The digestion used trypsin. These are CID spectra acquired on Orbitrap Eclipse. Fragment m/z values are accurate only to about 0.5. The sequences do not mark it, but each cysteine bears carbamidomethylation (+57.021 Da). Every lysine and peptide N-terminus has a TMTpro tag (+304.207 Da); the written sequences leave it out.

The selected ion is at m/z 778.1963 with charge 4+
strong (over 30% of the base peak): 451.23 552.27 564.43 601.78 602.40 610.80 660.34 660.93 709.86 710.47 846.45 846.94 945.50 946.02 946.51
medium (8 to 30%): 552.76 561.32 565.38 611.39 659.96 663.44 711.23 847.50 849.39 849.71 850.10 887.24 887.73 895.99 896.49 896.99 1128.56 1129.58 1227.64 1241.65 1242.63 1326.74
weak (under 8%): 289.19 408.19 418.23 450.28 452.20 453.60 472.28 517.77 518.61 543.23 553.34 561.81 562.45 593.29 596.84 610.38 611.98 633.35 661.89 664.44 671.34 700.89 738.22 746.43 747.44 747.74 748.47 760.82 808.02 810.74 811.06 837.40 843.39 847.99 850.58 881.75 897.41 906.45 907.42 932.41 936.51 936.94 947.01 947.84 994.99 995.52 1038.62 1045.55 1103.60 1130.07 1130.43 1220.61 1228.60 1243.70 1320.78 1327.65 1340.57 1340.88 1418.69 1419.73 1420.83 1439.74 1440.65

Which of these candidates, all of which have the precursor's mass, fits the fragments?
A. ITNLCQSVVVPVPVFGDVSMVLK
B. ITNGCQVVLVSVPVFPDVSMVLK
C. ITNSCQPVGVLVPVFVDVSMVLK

(A)
Per candidate, the matched b and y ions number 16 for A, 9 for B and 8 for C.

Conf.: 99%
Fragment ions: 418.23 [b1], 451.23 [y1], 452.20 [y1 M+1], 561.32 [b7++], 564.43 [y2], 565.38 [y2 M+1], 610.80 [b8++], 633.35 [b3], 660.34 [b9++], 663.44 [y3], 709.86 [b10++], 746.43 [b4], 747.44 [b4 M+1], 748.47 [y11++], 846.45 [y13++], 887.24 [y14-H2O++], 895.99 [y14++], 906.45 [b5], 946.02 [y15++], 1038.62 [y17++], 1103.60 [b7-H2O], 1220.61 [b8], 1418.69 [b10]